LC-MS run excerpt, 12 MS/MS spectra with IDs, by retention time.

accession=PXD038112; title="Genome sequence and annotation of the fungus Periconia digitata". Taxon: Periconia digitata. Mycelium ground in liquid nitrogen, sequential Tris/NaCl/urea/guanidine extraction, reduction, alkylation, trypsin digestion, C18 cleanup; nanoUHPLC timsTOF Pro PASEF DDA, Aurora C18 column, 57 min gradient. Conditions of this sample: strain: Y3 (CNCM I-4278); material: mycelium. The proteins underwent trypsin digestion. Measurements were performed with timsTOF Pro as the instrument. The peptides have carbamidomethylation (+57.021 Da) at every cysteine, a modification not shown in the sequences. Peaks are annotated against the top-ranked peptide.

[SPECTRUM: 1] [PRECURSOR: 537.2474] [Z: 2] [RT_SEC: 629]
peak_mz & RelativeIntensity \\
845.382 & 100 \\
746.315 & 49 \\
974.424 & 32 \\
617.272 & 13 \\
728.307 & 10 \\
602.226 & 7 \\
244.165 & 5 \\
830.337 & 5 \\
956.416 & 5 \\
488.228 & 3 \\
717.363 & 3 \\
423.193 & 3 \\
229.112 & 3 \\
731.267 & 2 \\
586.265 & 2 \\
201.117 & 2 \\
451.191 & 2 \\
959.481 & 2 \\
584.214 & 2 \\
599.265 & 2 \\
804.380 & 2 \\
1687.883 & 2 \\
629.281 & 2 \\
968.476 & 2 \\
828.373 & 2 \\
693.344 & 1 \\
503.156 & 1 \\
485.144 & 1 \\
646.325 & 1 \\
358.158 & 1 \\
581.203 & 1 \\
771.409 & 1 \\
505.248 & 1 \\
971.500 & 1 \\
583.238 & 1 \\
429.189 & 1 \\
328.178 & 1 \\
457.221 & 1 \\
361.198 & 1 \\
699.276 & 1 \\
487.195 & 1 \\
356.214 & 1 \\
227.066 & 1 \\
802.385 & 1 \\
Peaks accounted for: {"244.165": "y2 +PK", "488.228": "y4 +ED", "617.272": "y5 +E", "746.315": "y6 +E", "845.382": "y7 +V", "423.193": "y7++", "974.424": "y8 +E", "229.112": "b2 +VE", "328.178": "b3 +V", "457.221": "b4 +E", "586.265": "b5 +E", "830.337": "b7 +ED", "599.265": "y5-H2O", "728.307": "y6-H2O", "956.416": "y8-H2O", "358.158": "int(EVE)", "503.156": "int(EEED)"}
Best hit: VEVEEEDPK (confident, 99%)

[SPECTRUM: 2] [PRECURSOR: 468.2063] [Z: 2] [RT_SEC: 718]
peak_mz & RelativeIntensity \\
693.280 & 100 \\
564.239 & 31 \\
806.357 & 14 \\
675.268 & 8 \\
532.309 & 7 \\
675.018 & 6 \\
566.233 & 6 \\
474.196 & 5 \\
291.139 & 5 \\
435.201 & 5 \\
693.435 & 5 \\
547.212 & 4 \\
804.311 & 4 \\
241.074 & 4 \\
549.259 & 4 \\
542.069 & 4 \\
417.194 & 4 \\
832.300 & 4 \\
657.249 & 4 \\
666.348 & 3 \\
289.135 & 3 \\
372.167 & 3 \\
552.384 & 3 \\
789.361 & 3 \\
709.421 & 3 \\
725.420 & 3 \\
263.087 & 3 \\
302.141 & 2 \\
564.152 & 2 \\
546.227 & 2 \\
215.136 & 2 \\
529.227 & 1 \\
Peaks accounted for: {"435.201": "y3 +EMR", "564.239": "y4 +E", "693.280": "y5 +E", "806.357": "y6 +L", "289.135": "y2-NH3", "417.194": "y3-H2O", "546.227": "y4-H2O", "547.212": "y4-NH3", "675.268": "y5-H2O", "215.136": "a2"}
Best hit: ELEEEMR (confident, 99%)

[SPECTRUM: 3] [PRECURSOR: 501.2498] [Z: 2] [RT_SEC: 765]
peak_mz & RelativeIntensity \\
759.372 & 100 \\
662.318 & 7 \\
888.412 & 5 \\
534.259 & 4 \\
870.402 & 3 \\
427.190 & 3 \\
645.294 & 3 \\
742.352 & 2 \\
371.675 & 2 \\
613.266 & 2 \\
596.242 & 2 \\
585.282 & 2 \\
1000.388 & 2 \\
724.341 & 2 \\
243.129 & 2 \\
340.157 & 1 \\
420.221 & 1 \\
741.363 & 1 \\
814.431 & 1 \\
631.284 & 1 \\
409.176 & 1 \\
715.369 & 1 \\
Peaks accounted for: {"420.221": "y3 +SWK", "534.259": "y4 +N", "662.318": "y5 +Q", "759.372": "y6 +P", "888.412": "y7 +E", "243.129": "b2 +LE", "645.294": "y5-NH3", "741.363": "y6-H2O", "742.352": "y6-NH3", "371.675": "y6-NH3++", "870.402": "y7-H2O", "340.157": "int(PQN)", "427.190": "int(PQNS)", "613.266": "int(PQNSW)"}
Best hit: LEPQNSWK (confident, 99%)

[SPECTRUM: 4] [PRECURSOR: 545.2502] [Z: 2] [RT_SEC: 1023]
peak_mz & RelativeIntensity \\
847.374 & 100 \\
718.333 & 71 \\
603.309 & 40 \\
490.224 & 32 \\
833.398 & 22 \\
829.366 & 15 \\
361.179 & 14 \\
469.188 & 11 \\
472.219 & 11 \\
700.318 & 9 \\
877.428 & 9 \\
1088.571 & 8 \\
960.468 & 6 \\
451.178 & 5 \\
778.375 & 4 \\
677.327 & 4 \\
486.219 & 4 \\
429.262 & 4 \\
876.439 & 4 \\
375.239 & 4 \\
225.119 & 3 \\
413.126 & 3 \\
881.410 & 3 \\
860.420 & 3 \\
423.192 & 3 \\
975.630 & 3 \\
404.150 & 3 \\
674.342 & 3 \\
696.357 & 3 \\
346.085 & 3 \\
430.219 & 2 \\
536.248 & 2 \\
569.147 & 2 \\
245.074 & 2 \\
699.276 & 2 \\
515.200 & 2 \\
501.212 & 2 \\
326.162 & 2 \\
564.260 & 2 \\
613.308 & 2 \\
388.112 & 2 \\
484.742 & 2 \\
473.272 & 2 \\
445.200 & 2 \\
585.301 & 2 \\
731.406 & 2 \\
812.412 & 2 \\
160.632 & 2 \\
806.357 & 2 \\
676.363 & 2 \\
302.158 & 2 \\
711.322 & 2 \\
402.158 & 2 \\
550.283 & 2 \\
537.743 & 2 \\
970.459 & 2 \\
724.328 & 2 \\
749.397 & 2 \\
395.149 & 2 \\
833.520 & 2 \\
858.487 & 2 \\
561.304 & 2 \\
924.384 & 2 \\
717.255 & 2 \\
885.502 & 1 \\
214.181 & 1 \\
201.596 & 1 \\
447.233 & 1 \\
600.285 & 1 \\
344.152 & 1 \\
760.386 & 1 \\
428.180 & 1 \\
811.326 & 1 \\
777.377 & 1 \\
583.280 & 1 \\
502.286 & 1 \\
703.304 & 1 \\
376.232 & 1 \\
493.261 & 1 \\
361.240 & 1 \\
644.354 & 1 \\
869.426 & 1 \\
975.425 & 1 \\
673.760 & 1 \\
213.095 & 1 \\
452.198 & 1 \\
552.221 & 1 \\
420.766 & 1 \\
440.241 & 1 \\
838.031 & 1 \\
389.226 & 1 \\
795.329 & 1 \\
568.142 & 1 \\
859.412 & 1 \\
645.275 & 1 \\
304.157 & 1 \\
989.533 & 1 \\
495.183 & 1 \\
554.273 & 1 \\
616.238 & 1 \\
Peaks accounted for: {"304.157": "y2 +ER", "361.179": "y3 +G", "490.224": "y4 +E", "603.309": "y5 +L", "302.158": "y5++", "718.333": "y6 +D", "847.374": "y7 +E", "960.468": "y8 +L", "600.285": "b5", "344.152": "y3-NH3", "472.219": "y4-H2O", "585.301": "y5-H2O", "700.318": "y6-H2O", "829.366": "y7-H2O", "225.119": "b2-H2O", "469.188": "b4-H2O", "711.322": "b6-H2O", "536.248": "precursor-H2O++", "245.074": "int(ED)"}
Best hit: ELEDLEGER (confident, 99%)

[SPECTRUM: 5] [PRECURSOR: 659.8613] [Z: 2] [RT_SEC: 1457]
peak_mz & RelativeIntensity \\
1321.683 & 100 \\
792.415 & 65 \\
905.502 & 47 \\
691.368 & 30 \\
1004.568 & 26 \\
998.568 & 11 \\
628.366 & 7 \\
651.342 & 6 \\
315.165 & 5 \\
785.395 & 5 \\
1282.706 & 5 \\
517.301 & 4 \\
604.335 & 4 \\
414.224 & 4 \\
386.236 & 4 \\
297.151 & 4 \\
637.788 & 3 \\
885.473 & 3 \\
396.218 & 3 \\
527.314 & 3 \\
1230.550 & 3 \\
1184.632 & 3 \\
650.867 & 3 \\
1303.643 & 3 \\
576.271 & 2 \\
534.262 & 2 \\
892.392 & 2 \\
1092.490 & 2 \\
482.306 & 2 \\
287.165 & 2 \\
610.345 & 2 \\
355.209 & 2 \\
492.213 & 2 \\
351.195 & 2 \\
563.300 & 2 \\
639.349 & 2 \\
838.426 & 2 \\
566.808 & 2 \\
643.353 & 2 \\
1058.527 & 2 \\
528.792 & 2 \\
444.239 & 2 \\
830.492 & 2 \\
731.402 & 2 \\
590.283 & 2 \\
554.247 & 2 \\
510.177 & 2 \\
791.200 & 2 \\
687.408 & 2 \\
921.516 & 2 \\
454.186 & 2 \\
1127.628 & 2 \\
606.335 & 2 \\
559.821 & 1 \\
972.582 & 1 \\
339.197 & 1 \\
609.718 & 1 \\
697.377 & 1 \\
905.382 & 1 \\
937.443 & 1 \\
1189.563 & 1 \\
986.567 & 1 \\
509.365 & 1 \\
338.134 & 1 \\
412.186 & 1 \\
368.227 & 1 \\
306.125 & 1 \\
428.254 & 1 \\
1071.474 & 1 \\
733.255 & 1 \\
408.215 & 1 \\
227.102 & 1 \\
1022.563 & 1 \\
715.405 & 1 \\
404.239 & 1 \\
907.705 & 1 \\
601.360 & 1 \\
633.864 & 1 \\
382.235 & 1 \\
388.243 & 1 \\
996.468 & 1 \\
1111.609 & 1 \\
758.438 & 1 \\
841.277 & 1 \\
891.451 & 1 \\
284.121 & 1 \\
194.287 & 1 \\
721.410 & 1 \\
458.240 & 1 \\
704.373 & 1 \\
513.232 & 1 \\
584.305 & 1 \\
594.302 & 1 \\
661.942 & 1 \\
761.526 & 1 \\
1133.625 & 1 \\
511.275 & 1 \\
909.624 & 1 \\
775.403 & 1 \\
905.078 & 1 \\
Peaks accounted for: {"517.301": "y5", "604.335": "y6 +S", "691.368": "y7 +S", "792.415": "y8 +T", "905.502": "y9 +L", "1004.568": "y10 +V", "315.165": "b4", "414.224": "b5 +V", "527.314": "b6 +L", "628.366": "b7 +T", "715.405": "b8 +S", "775.403": "y8-NH3", "986.567": "y10-H2O", "297.151": "b4-H2O", "396.218": "b5-H2O", "610.345": "b7-H2O", "697.377": "b8-H2O", "885.473": "b10-H2O", "386.236": "a5", "650.867": "precursor-H2O++", "651.342": "precursor-NH3++"}
Best hit: GGSIVLTSSTAGLR (fairly confident, 90%)

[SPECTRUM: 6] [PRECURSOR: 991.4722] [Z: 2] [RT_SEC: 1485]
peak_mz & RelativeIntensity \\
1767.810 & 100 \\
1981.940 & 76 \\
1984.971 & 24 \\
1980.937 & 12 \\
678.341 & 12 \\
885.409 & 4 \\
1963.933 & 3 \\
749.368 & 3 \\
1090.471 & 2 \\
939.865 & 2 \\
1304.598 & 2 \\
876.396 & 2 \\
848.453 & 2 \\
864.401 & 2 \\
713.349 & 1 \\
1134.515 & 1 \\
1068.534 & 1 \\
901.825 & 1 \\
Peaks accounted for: {"678.341": "y6", "749.368": "y7 +A", "848.453": "y8 +V", "1068.534": "y10 +GY", "1767.810": "y18", "713.349": "b7", "1134.515": "b12", "1304.598": "b14 +VA", "1981.940": "precursor"}
Best hit: TIPQEGSGGSGYVAPTFEGK (fairly confident, 90%)

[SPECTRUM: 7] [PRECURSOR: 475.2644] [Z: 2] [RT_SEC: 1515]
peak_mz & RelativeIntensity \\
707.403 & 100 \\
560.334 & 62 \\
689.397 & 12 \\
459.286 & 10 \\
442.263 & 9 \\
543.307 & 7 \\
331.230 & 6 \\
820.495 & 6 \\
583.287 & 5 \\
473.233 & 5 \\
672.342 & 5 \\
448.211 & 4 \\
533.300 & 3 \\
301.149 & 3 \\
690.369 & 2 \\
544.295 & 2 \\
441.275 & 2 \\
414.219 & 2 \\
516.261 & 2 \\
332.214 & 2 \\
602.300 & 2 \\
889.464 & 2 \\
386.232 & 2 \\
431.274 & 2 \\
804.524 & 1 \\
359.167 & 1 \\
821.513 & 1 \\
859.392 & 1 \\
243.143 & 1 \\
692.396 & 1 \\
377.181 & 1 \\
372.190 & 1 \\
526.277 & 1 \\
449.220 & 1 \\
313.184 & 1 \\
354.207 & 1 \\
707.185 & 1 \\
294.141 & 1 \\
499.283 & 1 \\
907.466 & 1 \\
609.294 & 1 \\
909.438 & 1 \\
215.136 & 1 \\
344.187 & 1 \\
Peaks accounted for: {"331.230": "y3 +ALK", "459.286": "y4 +Q", "560.334": "y5 +T", "707.403": "y6 +F", "354.207": "y6++", "820.495": "y7 +L", "441.275": "y4-H2O", "442.263": "y4-NH3", "543.307": "y5-NH3", "689.397": "y6-H2O", "690.369": "y6-NH3", "372.190": "b3-H2O", "473.233": "b4-H2O", "672.342": "b6-H2O", "215.136": "a2", "301.149": "int(TQA)", "313.184": "int(QAL)", "359.167": "int(FTQ-H2O)", "377.181": "int(FTQ)"}
Best hit: ELFTQALK (confident, 99%)

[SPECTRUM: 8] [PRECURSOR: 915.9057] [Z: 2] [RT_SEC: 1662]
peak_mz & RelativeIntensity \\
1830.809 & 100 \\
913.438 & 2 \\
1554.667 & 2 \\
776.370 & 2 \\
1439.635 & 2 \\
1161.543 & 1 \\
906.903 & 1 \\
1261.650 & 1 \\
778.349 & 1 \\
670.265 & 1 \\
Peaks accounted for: {"776.370": "y7", "913.438": "y8 +H", "1161.543": "y10 +FT", "1439.635": "y12 +YD", "1554.667": "y13 +D", "670.265": "b5", "906.903": "precursor-H2O++", "1830.809": "precursor"}
Best hit: IYDYDFTHGLSDEQK (fairly confident, 90%)

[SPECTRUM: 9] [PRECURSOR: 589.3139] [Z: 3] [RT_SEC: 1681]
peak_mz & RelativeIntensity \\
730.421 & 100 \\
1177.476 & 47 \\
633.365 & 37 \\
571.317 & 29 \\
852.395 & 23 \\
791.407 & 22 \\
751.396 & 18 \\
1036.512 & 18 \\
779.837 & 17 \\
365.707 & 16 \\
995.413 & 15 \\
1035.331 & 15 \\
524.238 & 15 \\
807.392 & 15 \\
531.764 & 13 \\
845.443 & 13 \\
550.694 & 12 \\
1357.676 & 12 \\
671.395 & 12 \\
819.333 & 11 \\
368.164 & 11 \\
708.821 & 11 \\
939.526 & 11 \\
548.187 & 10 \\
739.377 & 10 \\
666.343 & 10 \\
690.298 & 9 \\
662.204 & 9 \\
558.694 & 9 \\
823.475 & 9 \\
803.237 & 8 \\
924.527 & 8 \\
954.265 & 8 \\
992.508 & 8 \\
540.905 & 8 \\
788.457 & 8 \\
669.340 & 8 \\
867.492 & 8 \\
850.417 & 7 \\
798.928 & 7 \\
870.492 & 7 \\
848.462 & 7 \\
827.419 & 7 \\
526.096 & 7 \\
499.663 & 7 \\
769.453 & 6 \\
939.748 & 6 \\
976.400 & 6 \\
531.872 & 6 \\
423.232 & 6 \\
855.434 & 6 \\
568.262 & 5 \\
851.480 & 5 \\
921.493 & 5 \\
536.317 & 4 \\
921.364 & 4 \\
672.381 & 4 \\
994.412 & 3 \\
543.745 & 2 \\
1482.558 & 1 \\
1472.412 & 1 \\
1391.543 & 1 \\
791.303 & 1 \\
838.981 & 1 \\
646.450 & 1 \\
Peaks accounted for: {"423.232": "y3 +TFR", "536.317": "y4 +I", "633.365": "y5 +P", "730.421": "y6 +P", "365.707": "y6++", "845.443": "y7 +D", "791.407": "y14++", "751.396": "b7", "921.493": "b9 +VA", "1036.512": "b10 +D", "827.419": "y7-H2O", "666.343": "int(PKPEDV)"}
Best hit: LAPKPEDVADPPITFR (fairly confident, 90%)

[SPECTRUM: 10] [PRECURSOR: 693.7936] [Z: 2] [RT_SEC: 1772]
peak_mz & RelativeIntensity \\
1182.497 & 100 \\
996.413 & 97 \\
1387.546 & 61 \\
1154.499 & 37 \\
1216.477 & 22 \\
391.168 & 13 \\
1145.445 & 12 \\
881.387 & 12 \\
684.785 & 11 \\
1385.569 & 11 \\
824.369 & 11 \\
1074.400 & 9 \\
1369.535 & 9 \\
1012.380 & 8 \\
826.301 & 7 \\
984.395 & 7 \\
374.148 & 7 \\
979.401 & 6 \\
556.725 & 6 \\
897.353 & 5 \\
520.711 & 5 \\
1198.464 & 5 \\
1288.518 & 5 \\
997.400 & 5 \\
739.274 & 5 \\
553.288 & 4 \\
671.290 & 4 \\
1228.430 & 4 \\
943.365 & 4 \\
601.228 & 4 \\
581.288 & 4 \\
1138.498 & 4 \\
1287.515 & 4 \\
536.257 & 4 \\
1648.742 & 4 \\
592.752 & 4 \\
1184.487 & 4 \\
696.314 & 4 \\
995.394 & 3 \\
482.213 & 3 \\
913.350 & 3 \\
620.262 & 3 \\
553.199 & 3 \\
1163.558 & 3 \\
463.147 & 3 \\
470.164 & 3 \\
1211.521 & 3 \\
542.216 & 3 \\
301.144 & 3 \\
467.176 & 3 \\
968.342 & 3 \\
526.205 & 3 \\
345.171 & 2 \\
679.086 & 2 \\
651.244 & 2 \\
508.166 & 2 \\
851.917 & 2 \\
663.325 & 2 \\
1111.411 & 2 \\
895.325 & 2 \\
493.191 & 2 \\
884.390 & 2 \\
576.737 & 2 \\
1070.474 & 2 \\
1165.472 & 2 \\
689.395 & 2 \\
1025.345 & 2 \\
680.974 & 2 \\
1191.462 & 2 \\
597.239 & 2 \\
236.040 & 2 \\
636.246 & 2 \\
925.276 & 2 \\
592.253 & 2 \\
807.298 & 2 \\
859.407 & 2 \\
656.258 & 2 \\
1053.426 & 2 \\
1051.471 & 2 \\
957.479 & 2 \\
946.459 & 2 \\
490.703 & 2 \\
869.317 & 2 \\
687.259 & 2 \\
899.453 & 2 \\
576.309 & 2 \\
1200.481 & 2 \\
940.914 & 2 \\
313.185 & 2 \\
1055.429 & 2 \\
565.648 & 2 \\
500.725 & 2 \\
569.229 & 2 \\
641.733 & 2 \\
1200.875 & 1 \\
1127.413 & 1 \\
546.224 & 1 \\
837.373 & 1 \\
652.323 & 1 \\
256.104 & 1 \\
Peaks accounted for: {"943.365": "y7", "1074.400": "y8 +M", "1145.445": "y9 +A", "1216.477": "y10 +A", "1287.515": "y11 +A", "313.185": "b4", "581.288": "b6 +MH", "696.314": "b7 +D", "824.369": "b8 +Q", "881.387": "b9 +G", "996.413": "b10 +D", "1182.497": "b11 +W", "1198.464": "y10-H2O", "979.401": "b10-NH3", "1165.472": "b11-NH3", "553.288": "a6", "1154.499": "a11", "684.785": "precursor-H2O++", "1288.518": "y11 iso1"}
Best hit: VAAAMHDQGDWW (confident, 99%)

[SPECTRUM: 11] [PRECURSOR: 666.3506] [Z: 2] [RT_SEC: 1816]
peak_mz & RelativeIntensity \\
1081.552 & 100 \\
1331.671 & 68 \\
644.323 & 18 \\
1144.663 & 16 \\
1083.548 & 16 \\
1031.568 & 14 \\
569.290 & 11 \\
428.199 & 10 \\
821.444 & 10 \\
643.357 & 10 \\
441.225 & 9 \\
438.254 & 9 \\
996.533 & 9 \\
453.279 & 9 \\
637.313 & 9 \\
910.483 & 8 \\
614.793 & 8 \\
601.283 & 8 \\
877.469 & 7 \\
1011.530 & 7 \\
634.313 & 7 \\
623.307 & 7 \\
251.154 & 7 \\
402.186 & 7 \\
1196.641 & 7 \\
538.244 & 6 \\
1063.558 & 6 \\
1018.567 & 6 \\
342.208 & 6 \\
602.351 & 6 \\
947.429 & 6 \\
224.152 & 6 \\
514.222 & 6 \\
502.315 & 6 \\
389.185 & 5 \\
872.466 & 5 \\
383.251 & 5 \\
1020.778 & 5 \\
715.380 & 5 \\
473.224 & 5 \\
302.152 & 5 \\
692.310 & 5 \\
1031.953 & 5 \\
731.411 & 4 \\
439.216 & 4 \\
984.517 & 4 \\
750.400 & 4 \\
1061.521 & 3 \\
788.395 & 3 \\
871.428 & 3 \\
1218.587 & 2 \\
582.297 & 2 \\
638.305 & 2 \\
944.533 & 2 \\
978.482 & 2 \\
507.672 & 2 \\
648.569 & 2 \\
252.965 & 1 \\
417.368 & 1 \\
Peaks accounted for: {"538.244": "y4", "637.313": "y5 +V", "750.400": "y6 +L", "821.444": "y7 +A", "984.517": "y8 +Y", "1081.552": "y9 +P", "251.154": "b2 +HL", "582.297": "b5 +PYA", "1063.558": "y9-H2O"}
Best hit: HLPYALVDFEK (confident, 99%)

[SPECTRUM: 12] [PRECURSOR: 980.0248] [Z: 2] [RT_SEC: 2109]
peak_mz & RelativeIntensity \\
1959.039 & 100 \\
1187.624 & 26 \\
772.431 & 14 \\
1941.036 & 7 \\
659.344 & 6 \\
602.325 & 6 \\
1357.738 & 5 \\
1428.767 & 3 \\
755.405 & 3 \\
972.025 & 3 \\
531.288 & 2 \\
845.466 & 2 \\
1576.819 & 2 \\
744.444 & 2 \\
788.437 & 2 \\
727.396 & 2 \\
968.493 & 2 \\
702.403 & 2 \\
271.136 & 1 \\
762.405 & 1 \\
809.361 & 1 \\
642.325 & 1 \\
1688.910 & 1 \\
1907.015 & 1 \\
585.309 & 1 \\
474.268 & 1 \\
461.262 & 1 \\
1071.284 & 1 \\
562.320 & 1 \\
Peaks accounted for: {"562.320": "y5", "762.405": "y7 +EA", "1187.624": "y11", "1357.738": "y13 +GL", "1428.767": "y14 +A", "788.437": "y15++ +F", "1688.910": "y16 +I", "271.136": "b3 +QAA", "531.288": "b5 +IF", "602.325": "b6 +A", "659.344": "b7 +G", "772.431": "b8 +L", "585.309": "b6-NH3", "642.325": "b7-NH3", "755.405": "b8-NH3", "1959.039": "precursor"}
Best hit: QAAIFAGLPTNIEATTVNK (fairly confident, 90%)